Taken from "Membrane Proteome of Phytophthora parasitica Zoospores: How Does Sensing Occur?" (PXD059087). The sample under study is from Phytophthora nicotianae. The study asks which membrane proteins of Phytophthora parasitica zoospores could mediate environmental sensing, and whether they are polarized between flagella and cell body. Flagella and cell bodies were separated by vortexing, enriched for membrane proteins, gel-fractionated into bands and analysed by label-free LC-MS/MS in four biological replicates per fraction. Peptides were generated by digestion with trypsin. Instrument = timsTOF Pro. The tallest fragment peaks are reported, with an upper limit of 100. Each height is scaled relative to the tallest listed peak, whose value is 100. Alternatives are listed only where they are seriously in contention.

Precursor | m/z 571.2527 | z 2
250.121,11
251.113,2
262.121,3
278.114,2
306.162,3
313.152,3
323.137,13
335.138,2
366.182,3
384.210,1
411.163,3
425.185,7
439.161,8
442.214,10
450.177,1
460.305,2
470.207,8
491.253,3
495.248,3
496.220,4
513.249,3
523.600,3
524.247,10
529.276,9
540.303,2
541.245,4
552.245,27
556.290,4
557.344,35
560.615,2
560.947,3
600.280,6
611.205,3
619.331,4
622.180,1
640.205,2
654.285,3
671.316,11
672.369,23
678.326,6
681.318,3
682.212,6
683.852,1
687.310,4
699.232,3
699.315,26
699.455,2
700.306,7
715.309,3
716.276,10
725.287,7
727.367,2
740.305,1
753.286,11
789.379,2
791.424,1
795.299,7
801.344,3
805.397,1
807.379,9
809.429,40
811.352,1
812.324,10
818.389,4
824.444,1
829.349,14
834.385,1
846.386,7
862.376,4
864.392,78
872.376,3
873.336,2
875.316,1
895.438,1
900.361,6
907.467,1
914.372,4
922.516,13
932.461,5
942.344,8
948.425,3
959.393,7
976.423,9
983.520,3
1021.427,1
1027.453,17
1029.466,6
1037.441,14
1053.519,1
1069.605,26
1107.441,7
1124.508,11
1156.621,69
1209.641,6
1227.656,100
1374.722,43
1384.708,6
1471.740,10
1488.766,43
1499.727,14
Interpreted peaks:
313.152,y_2
678.326,y_5
807.379,y_6
864.392,y_7
1027.453,y_8
278.114,b_2
335.138,b_3
716.276,b_6
829.349,b_7
976.423,b_8
846.386,y_7-H2O
699.232,b_6-NH3
811.352,b_7-H2O
812.324,b_7-NH3
959.393,b_8-NH3
250.121,a_2
948.425,a_8
Possible identities:
1. NYGEDHLFF, probability 99%
Mods: none
Monoisotopic mass: 1140.4876 Da
Mass error: +2.8 ppm
Backbone bonds with an ion: 7 of 8
Observed mass: 1140.491 Da